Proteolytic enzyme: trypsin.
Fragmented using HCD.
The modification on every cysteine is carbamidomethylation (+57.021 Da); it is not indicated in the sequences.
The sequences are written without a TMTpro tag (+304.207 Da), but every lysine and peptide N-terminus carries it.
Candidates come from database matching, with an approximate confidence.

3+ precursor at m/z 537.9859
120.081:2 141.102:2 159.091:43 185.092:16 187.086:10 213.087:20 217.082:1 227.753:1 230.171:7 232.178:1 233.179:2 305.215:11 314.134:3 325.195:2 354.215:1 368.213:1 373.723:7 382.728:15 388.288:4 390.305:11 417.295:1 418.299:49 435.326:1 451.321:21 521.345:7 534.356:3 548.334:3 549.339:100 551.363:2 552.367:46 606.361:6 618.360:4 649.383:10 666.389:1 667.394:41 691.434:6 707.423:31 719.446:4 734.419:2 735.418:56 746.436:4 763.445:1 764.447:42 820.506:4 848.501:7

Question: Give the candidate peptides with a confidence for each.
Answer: LMWIPDTK, 0.99

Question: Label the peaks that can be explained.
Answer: 549.339 is b2, 735.418 is b3, 418.299 is b1, 552.367 is y2, 159.091 is immonium W, 764.447 is y4, 667.394 is y3, 707.423 is a3, 451.321 is y1, 213.087 is internal PD, 185.092 is internal PD-CO, 382.728 is y4^2, 390.305 is a1, 305.215 is tag ion, 649.383 is y3-H2O, 848.501 is b4, 521.345 is a2, 373.723 is y4-H2O^2, 746.436 is y4-H2O, 820.506 is a4, 314.134 is internal PDT, 534.356 is y2-H2O, 325.195 is y3-H2O^2, 217.082 is internal DT

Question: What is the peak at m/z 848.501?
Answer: m/z 848.501 is b4: the first 4 residues (LMWI), charge 1+.